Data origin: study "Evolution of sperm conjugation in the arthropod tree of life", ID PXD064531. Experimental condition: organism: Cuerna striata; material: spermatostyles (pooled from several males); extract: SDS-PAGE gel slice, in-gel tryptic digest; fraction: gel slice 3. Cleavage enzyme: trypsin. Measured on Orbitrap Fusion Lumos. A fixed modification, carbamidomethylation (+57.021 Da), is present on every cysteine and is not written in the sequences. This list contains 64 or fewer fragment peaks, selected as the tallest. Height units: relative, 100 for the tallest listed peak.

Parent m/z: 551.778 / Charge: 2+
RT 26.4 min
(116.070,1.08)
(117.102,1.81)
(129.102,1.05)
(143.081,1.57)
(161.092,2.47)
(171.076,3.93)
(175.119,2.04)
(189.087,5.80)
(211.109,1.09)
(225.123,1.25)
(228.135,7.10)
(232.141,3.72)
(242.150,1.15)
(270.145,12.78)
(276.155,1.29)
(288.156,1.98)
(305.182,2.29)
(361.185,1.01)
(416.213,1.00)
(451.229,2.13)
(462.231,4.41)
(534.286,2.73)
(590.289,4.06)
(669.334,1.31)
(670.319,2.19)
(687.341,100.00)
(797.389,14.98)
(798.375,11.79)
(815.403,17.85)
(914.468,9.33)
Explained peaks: 175.119: y1, 232.141: y2, 361.185: y3, 462.231: y4, 590.289: y5, 687.341: y6, 815.403: y7, 914.468: y8, 189.087: b2, 288.156: b3, 416.213: b4, 669.334: y6-H2O, 670.319: y6-NH3, 797.389: y7-H2O, 798.375: y7-NH3, 171.076: b2-H2O, 270.145: b3-H2O, 161.092: a2, 228.135: internal VQ
Likeliest peptide: STVQPQTEGR (high, 99%)
Modified residues: none
Monoisotopic mass: 1101.5415 Da
Explained intensity: 92%
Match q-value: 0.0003
Neutral mass: 1101.541 Da
Order not shown by the fragments: S1-T2